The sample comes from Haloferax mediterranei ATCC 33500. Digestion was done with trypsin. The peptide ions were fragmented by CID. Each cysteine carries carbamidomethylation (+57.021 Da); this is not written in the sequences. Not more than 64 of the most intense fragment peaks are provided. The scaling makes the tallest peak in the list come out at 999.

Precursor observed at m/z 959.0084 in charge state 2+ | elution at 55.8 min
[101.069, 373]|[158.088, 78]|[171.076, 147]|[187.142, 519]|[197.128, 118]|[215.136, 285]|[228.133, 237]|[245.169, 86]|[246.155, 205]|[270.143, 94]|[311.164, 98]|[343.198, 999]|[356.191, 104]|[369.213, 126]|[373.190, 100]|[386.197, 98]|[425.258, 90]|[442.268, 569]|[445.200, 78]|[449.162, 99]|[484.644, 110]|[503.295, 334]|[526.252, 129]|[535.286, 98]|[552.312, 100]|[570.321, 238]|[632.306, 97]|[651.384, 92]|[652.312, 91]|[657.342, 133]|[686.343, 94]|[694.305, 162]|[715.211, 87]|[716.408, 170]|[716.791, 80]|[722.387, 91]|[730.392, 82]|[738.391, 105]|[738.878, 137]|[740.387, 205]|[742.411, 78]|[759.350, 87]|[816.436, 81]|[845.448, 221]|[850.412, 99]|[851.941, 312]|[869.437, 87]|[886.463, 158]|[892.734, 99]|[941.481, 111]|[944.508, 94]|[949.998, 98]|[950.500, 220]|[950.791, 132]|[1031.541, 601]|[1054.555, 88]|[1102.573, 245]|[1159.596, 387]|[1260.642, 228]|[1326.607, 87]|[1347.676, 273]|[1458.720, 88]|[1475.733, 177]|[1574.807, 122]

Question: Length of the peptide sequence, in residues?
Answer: Number of residues: 19.

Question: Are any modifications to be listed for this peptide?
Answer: No, none.

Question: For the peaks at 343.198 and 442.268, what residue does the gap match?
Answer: Delta = 99.070; match: valine (V) (residue mass 99.068).

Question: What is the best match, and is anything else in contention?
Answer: TIQVQSTGASVENVGSLAR (almost certain, 99%)

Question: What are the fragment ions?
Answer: 101.069 imm(Q), 187.142 a2+, 197.128 b2-H2O+, 215.136 b2+, 228.133 QV internal, 246.155 y2+, 343.198 b3+, 356.191 QVQ internal, 442.268 b4+, 503.295 y5+, 552.312 b5-H2O+, 570.321 b5+, 716.408 y7+, 740.387 b7-H2O+, 845.448 y8+, 851.941 y17++, 869.437 b9-NH3+, 886.463 b9+, 944.508 y9+, 949.998 prec-H2O++, 950.500 prec-NH3++, 1031.541 y10+, 1054.555 b11-H2O+, 1102.573 y11+, 1159.596 y12+, 1260.642 y13+, 1347.676 y14+, 1458.720 y15-NH3+, 1475.733 y15+, 1574.807 y16+